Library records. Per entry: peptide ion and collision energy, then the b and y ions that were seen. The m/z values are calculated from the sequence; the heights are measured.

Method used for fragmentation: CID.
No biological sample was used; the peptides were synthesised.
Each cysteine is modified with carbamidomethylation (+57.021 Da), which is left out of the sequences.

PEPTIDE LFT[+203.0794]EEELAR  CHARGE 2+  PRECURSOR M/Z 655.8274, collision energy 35
244.645 50 y4^2
246.156 350 y2
261.160 999 b2
359.240 270 y3
488.283 460 y4
525.751 90 y7^2
565.287 260 b3
599.285 30 y8^2
617.325 400 y5
694.329 20 b4
746.368 749 y6
823.372 130 b5
952.415 40 b6
1050.495 759 y7
1065.499 10 b7
1136.536 20 b8

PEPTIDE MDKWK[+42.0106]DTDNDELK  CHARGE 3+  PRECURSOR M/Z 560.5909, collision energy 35
247.075 40 b2
260.197 70 y2
366.181 60 b5^2
375.170 20 b3
389.239 30 y3
417.696 40 y7^2
423.694 80 b6^2
474.218 50 b7^2
475.209 30 y8^2
504.266 40 y4
531.732 100 b8^2
588.753 10 b9^2
618.309 100 y5
646.267 30 b10^2
653.302 30 y10^2
710.788 70 b11^2
717.349 280 y11^2
731.354 40 b5
733.336 120 y6
767.330 20 b12^2
774.862 999 y12^2
834.384 90 y7
846.381 40 b6
949.411 100 y8

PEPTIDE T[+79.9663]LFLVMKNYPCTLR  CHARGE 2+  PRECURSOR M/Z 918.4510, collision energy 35
288.203 20 y2
295.105 40 b2
389.251 60 y3
442.174 210 b3
457.234 370 b7^2
462.224 20 y7^2
514.256 20 b8^2
549.281 30 y4
555.258 70 b4
591.792 10 y9^2
595.788 30 b9^2
641.326 210 y10^2
646.334 889 y5
654.326 150 b5
697.868 869 y11^2
724.329 20 b11^2
771.402 969 y12^2
774.853 60 b12^2
809.397 260 y6
827.944 999 y13^2
923.440 440 y7
1051.535 340 y8
1182.576 480 y9
1190.568 180 b9
1281.644 250 y10
1394.728 50 y11
1447.651 30 b11
1548.699 40 b12
1661.783 50 b13

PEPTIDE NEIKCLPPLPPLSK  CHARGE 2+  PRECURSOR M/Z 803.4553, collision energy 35
444.282 40 y4
485.272 80 b4
541.334 709 y5
561.323 40 y10^2
625.370 10 y11^2
630.344 10 b11^2
645.302 30 b5
654.419 20 y6
681.913 20 y12^2
686.886 10 b12^2
730.403 40 b13^2
746.434 90 y13^2
751.471 80 y7
758.387 160 b6
848.524 999 y8
855.439 20 b7
961.608 120 y9
1065.576 280 b9
1121.639 180 y10
1162.629 10 b10
1372.766 20 b12
1459.798 20 b13

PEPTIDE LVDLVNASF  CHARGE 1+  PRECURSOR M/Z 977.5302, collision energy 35
328.187 130 b3
438.198 40 y4
441.271 210 b4
537.267 60 y5
540.339 290 b5
650.351 40 y6
654.382 180 b6
725.419 819 b7
765.378 60 y7
812.451 999 b8

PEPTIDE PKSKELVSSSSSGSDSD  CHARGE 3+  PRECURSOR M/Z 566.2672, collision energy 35
221.077 90 y2
226.155 20 b2
336.104 20 y3
342.208 30 b6^2
391.742 170 b7^2
435.258 60 b8^2
441.282 10 b4
478.774 70 b9^2
480.157 30 y5
522.290 789 b10^2
609.322 80 b12^2
637.833 170 b13^2
654.221 30 y7
681.349 350 b14^2
683.409 30 b6
736.323 10 y15^2
738.862 559 b15^2
741.253 30 y8
782.477 999 b7
869.509 10 b8
915.317 30 y10

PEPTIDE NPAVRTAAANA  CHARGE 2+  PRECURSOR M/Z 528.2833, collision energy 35
204.098 244 y2
212.103 155 b2
269.658 11 b5^2
275.135 166 y3
283.140 189 b3
337.683 33 y7^2
346.172 355 y4
355.701 67 b7^2
382.208 200 b4
387.217 44 y8^2
391.219 100 b8^2
417.209 78 y5
422.735 111 y9^2
426.738 233 b9^2
471.262 488 y10^2
483.759 877 b10^2
518.257 222 y6
538.310 178 b5
639.357 100 b6
674.358 433 y7
710.394 999 b7
773.426 322 y8
781.432 621 b8
844.464 144 y9
852.469 766 b9
941.516 33 y10

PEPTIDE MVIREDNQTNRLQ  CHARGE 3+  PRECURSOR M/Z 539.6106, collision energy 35
231.116 216 b2
260.160 45 y2
316.180 57 y5^2
344.200 23 b3
372.689 34 b6^2
380.209 57 y6^2
416.262 57 y3
429.711 91 b7^2
437.230 45 y7^2
493.740 420 b8^2
494.744 79 y8^2
500.301 45 b4
530.305 295 y4
544.264 34 b9^2
601.285 34 b10^2
629.344 68 b5
631.352 477 y5
637.316 148 y10^2
679.336 136 b11^2
693.858 999 y11^2
735.878 988 b12^2
743.392 420 y12^2
744.371 182 b6
759.411 45 y6
858.414 91 b7
873.454 23 y7
986.472 34 b8

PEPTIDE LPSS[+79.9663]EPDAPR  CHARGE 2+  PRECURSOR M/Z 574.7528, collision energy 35
175.119 30 y1
211.144 60 b2
272.172 180 y2
278.148 50 y5^2
298.176 40 b3
343.209 549 y3
458.236 30 y4
465.174 30 b4
469.684 280 y8^2
518.211 999 y9^2
555.289 599 y5
594.217 130 b5
684.331 110 y6
691.270 10 b6
806.297 300 b7
851.329 50 y7
877.334 30 b8
938.362 90 y8
974.387 10 b9
1035.414 20 y9

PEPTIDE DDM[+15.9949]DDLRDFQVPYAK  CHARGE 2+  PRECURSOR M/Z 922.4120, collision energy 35
478.266 959 y4
577.334 80 y5
618.840 480 y10^2
634.248 40 b10^2
676.354 200 y11^2
807.385 919 y13^2
813.841 40 b13^2
849.359 80 b14^2
852.461 240 y7
864.898 759 y14^2
877.336 80 b7
967.488 40 y8
992.363 160 b8
1139.431 40 b9
1236.674 160 y10
1267.490 160 b10
1366.558 999 b11
1626.674 40 b13
1697.711 40 b14

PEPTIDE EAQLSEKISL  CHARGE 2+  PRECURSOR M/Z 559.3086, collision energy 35
201.087 110 b2
219.134 719 y2
329.146 220 b3
332.218 60 y3
393.703 20 b7^2
395.239 10 y7^2
442.230 250 b4
450.245 220 b8^2
459.269 170 y8^2
460.313 260 y4
493.761 619 b9^2
494.787 190 y9^2
529.262 150 b5
589.356 340 y5
658.304 160 b6
676.388 799 y6
786.399 130 b7
789.472 340 y7
899.483 999 b8
917.530 60 y8
986.515 250 b9

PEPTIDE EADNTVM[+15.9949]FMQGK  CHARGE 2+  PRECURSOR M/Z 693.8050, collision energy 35
204.134 77 y2
332.193 205 y3
430.157 26 b4
463.233 282 y4
531.205 77 b5
536.252 51 y9^2
593.765 102 y10^2
610.302 538 y5
629.284 51 y11^2
630.273 102 b6
757.337 999 y6
777.308 51 b7
856.406 461 y7
924.377 51 b8
957.453 179 y8
1055.417 102 b9
1071.496 102 y9
1183.476 179 b10
1186.523 77 y10

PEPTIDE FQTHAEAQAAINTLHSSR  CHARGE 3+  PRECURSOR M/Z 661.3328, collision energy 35
243.625 61 y4^2
257.624 20 b4^2
262.151 31 y2
276.134 122 b2
293.143 41 b5^2
300.167 31 y5^2
349.183 184 y3
350.690 41 y6^2
357.664 31 b6^2
377.182 61 b3
393.182 20 b7^2
407.712 102 y7^2
457.212 92 b8^2
464.254 133 y8^2
486.242 438 y4
492.730 296 b9^2
499.773 71 y9^2
514.241 153 b4
528.249 245 b10^2
535.291 51 y10^2
584.791 61 b11^2
585.278 112 b5
599.326 275 y5
634.839 184 y12^2
641.812 163 b12^2
692.336 133 b13^2
699.360 173 y13^2
700.374 235 y6
714.321 82 b6
734.879 357 y14^2
748.878 51 b14^2
785.358 92 b7
803.408 530 y15^2
814.417 642 y7
817.408 184 b15^2
853.932 999 y16^2
860.924 61 b16^2
904.440 51 b17^2
913.416 92 b8
917.961 31 y17^2
927.501 285 y8
984.453 102 b9
998.538 102 y9
1055.490 265 b10
1069.575 71 y10
1168.575 92 b11
1268.671 10 y12
1468.750 10 y14
1496.749 10 b14

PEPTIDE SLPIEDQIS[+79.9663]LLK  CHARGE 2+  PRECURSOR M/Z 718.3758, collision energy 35
540.279 40 y4
569.791 250 y9^2
618.318 999 y10^2
653.363 10 y5
896.449 40 y7
1025.491 20 y8
1235.628 30 y10